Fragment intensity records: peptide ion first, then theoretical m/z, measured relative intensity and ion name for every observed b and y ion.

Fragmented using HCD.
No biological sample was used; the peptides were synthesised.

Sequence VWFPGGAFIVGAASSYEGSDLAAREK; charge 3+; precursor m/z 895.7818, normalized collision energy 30
'147.113','20' [y(1)]
'286.155','999' [b(2)]
'432.257','20' [y(3)]
'433.223','80' [b(3)]
'473.751','20' [y(9) 2+]
'503.294','50' [y(4)]
'574.331','40' [y(5)]
'687.415','110' [y(6)]
'706.836','20' [y(13) 2+]
'715.356','10' [b(7)]
'742.355','20' [y(14) 2+]
'777.873','20' [y(15) 2+]
'802.442','60' [y(7)]
'806.384','90' [y(16) 2+]
'855.918','120' [y(17) 2+]
'862.425','10' [b(8)]
'889.474','40' [y(8)]
'912.460','60' [y(18) 2+]
'946.495','150' [y(9)]
'985.995','100' [y(19) 2+]
'1050.024','60' [y(21) 2+]
'1075.538','90' [y(10)]
'1078.535','70' [y(22) 2+]
'1127.061','689' [y(23) 2+]
'1200.595','190' [y(24) 2+]
'1238.601','50' [y(11)]
'1325.633','50' [y(12)]
'1412.665','80' [y(13)]
'1483.702','60' [y(14)]
'1554.740','10' [y(15)]
'1611.761','120' [y(16)]
'1710.829','40' [y(17)]

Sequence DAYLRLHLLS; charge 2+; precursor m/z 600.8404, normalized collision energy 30
'106.050','40' [y(1)]
'110.071','60' [imm. H]
'187.071','70' [b(2)]
'219.134','120' [y(2)]
'332.218','20' [y(3)]
'350.135','50' [b(3)]
'435.235','999' [b(7) 2+]
'469.277','50' [y(4)]
'491.777','939' [b(8) 2+]
'507.808','70' [y(8) 2+]
'543.327','40' [y(9) 2+]
'548.319','340' [b(9) 2+]
'582.361','20' [y(5)]
'619.320','50' [b(5)]
'732.404','100' [b(6)]
'851.546','70' [y(7)]
'869.463','430' [b(7)]
'1014.609','50' [y(8)]

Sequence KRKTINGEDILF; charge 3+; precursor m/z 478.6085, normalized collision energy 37
'166.086','849' [y(1)]
'279.170','70' [y(2)]
'285.203','30' [b(2)]
'314.219','10' [b(5) 2+]
'371.240','40' [b(6) 2+]
'399.751','40' [b(7) 2+]
'413.298','20' [b(3)]
'464.272','120' [b(8) 2+]
'514.346','10' [b(4)]
'521.786','999' [b(9) 2+]
'578.328','370' [b(10) 2+]
'627.430','80' [b(5)]
'634.870','30' [b(11) 2+]
'741.473','60' [b(6)]
'798.494','20' [b(7)]
'927.537','50' [b(8)]
'1042.564','320' [b(9)]
'1155.648','40' [b(10)]

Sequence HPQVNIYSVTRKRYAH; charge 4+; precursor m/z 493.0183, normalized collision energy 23
'288.648','91' [b(5) 2+]
'363.178','91' [b(3)]
'427.567','182' [y(10) 3+]
'462.246','91' [b(4)]
'559.315','818' [y(9) 2+]
'576.289','454' [b(5)]
'611.336','545' [y(15) 3+]
'640.847','999' [y(10) 2+]
'689.373','272' [b(6)]
'697.389','182' [y(11) 2+]

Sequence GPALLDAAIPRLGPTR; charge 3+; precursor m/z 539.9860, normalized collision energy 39
'155.081','480' [b(2)]
'175.119','170' [y(1)]
'226.119','490' [b(3)]
'339.203','70' [b(4)]
'350.217','10' [y(6) 2+]
'373.219','10' [y(3)]
'398.743','130' [y(7) 2+]
'430.241','40' [y(4)]
'455.285','50' [y(8) 2+]
'490.804','70' [y(9) 2+]
'526.322','999' [y(10) 2+]
'543.325','50' [y(5)]
'583.836','500' [y(11) 2+]
'640.378','729' [y(12) 2+]
'696.920','380' [y(13) 2+]
'732.438','390' [y(14) 2+]
'796.479','50' [y(7)]

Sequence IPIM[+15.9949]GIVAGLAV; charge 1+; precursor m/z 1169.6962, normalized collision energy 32
'189.123','10' [y(2)]
'211.144','120' [b(2)]
'324.228','50' [b(3)]
'430.266','20' [y(5)]
'471.264','200' [b(4)]
'528.285','999' [b(5)]
'529.334','30' [y(6)]
'641.369','639' [b(6)]
'740.438','490' [b(7)]
'811.475','260' [b(8)]
'846.475','20' [y(9)]
'868.496','370' [b(9)]
'981.580','190' [b(10)]
'1052.617','100' [b(11)]
'1056.612','30' [y(11)]

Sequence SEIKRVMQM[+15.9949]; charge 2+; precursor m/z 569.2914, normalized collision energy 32
'166.053','669' [y(1)]
'217.082','999' [b(2)]
'294.112','160' [y(2)]
'330.166','60' [b(3)]
'404.712','170' [y(6) 2+]
'422.739','30' [b(7) 2+]
'425.152','100' [y(3)]
'461.254','619' [y(7) 2+]
'486.768','160' [b(8) 2+]
'525.775','70' [y(8) 2+]
'614.362','240' [b(5)]
'680.322','320' [y(5)]
'713.430','160' [b(6)]
'808.417','639' [y(6)]
'844.471','519' [b(7)]
'921.501','400' [y(7)]
'972.530','420' [b(8)]

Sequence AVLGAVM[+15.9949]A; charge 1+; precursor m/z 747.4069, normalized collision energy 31
'171.113','140' [b(2)]
'237.090','559' [y(2)]
'284.197','40' [b(3)]
'336.159','999' [y(3)]
'341.218','310' [b(4)]
'407.196','40' [y(4)]
'412.255','819' [b(5)]
'464.217','90' [y(5)]
'511.324','150' [b(6)]
'577.301','140' [y(6)]
'658.359','50' [b(7)]
'676.370','20' [y(7)]

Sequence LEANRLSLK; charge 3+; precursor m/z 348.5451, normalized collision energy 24
'147.113','120' [y(1)]
'243.134','80' [b(2)]
'260.197','30' [y(2)]
'347.229','20' [y(3)]
'365.732','30' [y(6) 2+]
'401.251','779' [y(7) 2+]
'465.772','999' [y(8) 2+]
'584.315','10' [b(5)]
'730.457','20' [y(6)]
'784.431','110' [b(7)]

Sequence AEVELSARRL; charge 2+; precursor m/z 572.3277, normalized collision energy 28
'201.087','450' [b(2)]
'288.203','100' [y(2)]
'300.155','150' [b(3)]
'358.232','400' [y(6) 2+]
'429.198','150' [b(4)]
'472.288','999' [y(8) 2+]
'506.780','250' [b(9) 2+]
'536.809','50' [y(9) 2+]
'602.373','50' [y(5)]
'856.452','50' [b(8)]

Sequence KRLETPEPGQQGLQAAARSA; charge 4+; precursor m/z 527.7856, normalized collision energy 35
'177.087','20' [y(2)]
'238.135','50' [y(5) 2+]
'273.653','20' [y(6) 2+]
'314.692','20' [b(5) 2+]
'333.188','80' [y(3)]
'337.683','30' [y(7) 2+]
'363.219','40' [b(6) 2+]
'379.540','90' [b(10) 3+]
'394.225','10' [y(8) 2+]
'404.225','320' [y(4)]
'422.226','40' [b(11) 3+]
'427.740','320' [b(7) 2+]
'441.233','150' [b(12) 3+]
'475.262','609' [y(5)]
'476.267','170' [b(8) 2+]
'504.777','210' [b(9) 2+]
'527.330','80' [b(4)]
'546.299','999' [y(6)]
'568.807','430' [b(10) 2+]
'627.831','40' [y(13) 2+]
'628.378','70' [b(5)]
'632.836','130' [b(11) 2+]
'661.347','699' [b(12) 2+]
'674.358','829' [y(7)]
'717.889','150' [b(13) 2+]
'781.918','40' [b(14) 2+]
'787.442','60' [y(8)]
'817.436','10' [b(15) 2+]
'844.464','70' [y(9)]
'854.473','280' [b(7)]
'1008.547','30' [b(9)]
'1136.606','30' [b(10)]

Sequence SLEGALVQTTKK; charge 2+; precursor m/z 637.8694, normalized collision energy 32
'147.113','110' [y(1)]
'201.123','999' [b(2)]
'275.208','90' [y(2)]
'330.166','140' [b(3)]
'352.719','10' [y(6) 2+]
'376.255','100' [y(3)]
'387.187','80' [b(4)]
'409.261','40' [y(7) 2+]
'444.779','40' [y(8) 2+]
'458.225','150' [b(5)]
'473.290','200' [y(9) 2+]
'477.303','240' [y(4)]
'537.811','480' [y(10) 2+]
'571.309','80' [b(6)]
'594.353','110' [y(11) 2+]
'605.362','390' [y(5)]
'670.377','30' [b(7)]
'704.430','619' [y(6)]
'817.514','549' [y(7)]
'888.551','220' [y(8)]
'945.573','919' [y(9)]
'1074.615','789' [y(10)]

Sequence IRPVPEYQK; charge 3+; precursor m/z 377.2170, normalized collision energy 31
'147.113','150' [y(1)]
'233.660','20' [b(4) 2+]
'270.192','360' [b(2)]
'275.171','130' [y(2)]
'282.187','40' [b(5) 2+]
'332.669','190' [y(5) 2+]
'367.245','120' [b(3)]
'438.235','310' [y(3)]
'466.314','999' [b(4)]
'567.277','210' [y(4)]
'664.330','250' [y(5)]
'692.409','60' [b(6)]